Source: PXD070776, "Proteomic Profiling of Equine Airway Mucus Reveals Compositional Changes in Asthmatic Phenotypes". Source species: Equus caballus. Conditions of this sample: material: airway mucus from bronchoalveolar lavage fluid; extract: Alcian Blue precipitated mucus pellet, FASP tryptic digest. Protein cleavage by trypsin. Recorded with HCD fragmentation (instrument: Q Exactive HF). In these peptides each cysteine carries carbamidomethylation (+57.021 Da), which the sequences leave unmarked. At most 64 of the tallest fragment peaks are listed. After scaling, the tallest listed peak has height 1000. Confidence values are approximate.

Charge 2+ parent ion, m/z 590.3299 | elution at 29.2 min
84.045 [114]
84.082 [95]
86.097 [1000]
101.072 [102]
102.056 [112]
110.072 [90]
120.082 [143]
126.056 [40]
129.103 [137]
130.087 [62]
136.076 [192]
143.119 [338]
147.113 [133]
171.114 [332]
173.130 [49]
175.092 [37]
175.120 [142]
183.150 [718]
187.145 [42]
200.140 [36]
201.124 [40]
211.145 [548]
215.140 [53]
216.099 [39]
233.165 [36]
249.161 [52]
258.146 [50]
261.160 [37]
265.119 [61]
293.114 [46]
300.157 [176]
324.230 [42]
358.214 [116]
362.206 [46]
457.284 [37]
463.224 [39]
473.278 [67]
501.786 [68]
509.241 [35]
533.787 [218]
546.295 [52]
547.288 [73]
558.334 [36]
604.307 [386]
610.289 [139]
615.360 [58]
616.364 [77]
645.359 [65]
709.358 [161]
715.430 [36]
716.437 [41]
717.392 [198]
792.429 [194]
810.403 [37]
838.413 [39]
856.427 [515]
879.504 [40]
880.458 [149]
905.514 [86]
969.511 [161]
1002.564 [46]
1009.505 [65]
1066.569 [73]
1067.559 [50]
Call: IPIFVTM[Oxidation]SQK (high, 99%)
Mods: oxidation on M7 | Elemental formula: C54H90N12O15S | Monoisotopic mass: 1178.6369 Da | Intensity explained: 63% | Bond coverage: 8 of 9 | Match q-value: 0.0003 | Observed mass: 1178.645 Da
Peak assignments:
y1 147.113
y3 362.206
y4 509.241
y5 610.289
y6 709.358
y7 856.427
y8 969.511
y9 1066.569
y9++ 533.787
b2 211.145
b3 324.230
y1-H2O 129.103
y1-NH3 130.087
y2-NH3 258.146
y6-CH4SO 645.359
y7-CH4SO 792.429
y7-H2O 838.413
y8-CH4SO 905.514
y9-CH4SO 1002.564
y9-CH4SO++ 501.786
a2 183.150
VT-CO internal 173.130
VT internal 201.124
SQ internal 216.099
IF-CO internal 233.165
IF internal 261.160
PIF internal 358.214
PIFV internal 457.284
PIFVT internal 558.334
imm(Q-NH3) 84.045
imm(K-NH3) 84.082
imm(L/I) 86.097
imm(Q) 101.072
imm(F) 120.082